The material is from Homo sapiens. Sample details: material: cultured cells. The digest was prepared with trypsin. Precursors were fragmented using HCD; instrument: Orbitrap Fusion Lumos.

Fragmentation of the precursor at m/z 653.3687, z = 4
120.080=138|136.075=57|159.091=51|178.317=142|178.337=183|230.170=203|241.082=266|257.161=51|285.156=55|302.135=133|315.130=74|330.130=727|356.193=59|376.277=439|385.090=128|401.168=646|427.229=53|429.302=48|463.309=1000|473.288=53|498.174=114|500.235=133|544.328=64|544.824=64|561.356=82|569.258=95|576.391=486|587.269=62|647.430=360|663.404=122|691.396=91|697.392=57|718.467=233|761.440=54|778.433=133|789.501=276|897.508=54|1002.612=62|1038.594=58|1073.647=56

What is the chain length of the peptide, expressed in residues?
The peptide is 22 residues long.

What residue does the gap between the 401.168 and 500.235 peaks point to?
Gap of 99.067 observed, consistent with residue mass 99.068 for valine (V).

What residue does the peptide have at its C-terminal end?
K, lysine.

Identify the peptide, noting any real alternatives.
{"[+42.0106]-TDAAVSFAK[+229.1629]DFLAGGVAAAISK[+229.1629]": 0.99}

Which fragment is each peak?
y1 (376.277), y2 (463.309), y3 (576.391), y4 (647.430), y5 (718.467), y6 (789.501), y9 (1002.612), y10 (1073.647), b3 (330.130), b4 (401.168), b5 (500.235), b6 (587.269), b2-H2O (241.082), b6-H2O (569.258), a3 (302.135), int AGGV (285.156), int AK[+229.1629] (429.302), int AK[+229.1629]D (544.328), int SFAK[+229.1629] (663.404), int FAK[+229.1629]D (691.396), imm(F) (120.080), tag ion (230.170)

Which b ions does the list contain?
b3, b4, b5 and b6.

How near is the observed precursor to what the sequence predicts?
A theoretical m/z of 653.3690 puts the error at -0.5 ppm.